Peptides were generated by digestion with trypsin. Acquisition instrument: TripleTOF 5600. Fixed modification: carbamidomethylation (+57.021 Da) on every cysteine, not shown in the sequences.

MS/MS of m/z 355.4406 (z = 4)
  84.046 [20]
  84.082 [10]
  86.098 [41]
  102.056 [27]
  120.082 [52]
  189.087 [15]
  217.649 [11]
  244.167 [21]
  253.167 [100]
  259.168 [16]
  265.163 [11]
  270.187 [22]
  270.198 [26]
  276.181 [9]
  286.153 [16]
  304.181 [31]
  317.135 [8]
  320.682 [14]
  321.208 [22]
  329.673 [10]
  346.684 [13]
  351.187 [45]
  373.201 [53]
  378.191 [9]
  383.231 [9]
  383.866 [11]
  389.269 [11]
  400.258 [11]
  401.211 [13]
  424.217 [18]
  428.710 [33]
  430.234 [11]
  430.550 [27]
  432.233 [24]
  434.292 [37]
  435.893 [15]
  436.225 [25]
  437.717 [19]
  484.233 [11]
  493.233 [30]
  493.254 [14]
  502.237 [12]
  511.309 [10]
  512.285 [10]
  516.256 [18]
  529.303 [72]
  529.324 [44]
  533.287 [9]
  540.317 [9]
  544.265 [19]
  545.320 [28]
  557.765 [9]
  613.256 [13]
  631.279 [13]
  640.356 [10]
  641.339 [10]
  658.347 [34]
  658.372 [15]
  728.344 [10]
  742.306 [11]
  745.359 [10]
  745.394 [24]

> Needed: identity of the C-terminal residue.
Lysine, i.e. K.

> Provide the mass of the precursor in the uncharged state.
Neutral mass: 1417.733 Da; formula: (m/z − 1.00728) × 4.

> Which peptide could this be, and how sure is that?
IRFQESEERPK [almost certain, 99%]

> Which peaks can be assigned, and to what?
{"imm. K-NH3": 84.082, "imm. L/I": 86.098, "imm. E": 102.056, "imm. F": 120.082, "y2": 244.167, "b2-NH3": 253.167, "y4 2+": 265.163, "b2": 270.198, "internal ER": 286.153, "internal RF": 304.181, "y5-H2O 2+": 320.682, "y5 2+": 329.673, "prec-NH3 4+": 351.187, "y6 2+": 373.201, "y9 3+": 383.866, "a3": 389.269, "y7-H2O 2+": 428.710, "y10 3+": 435.893, "y7 2+": 437.717, "y8-NH3 2+": 493.233, "y4-H2O": 511.309, "y4-NH3": 512.285, "y4": 529.303, "b4": 545.320, "y5-H2O": 640.356, "y5-NH3": 641.339, "y5": 658.347, "y6-NH3": 728.344, "y6": 745.394}

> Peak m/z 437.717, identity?
The signal at m/z 437.717 corresponds to y7 2+, namely the last 7 residues (ESEERPK), charge 2+.

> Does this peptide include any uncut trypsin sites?
1, after R2.

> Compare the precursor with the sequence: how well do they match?
The error is +1.3 ppm, given a calculated m/z of 355.4401.

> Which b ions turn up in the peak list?
b2 and b4.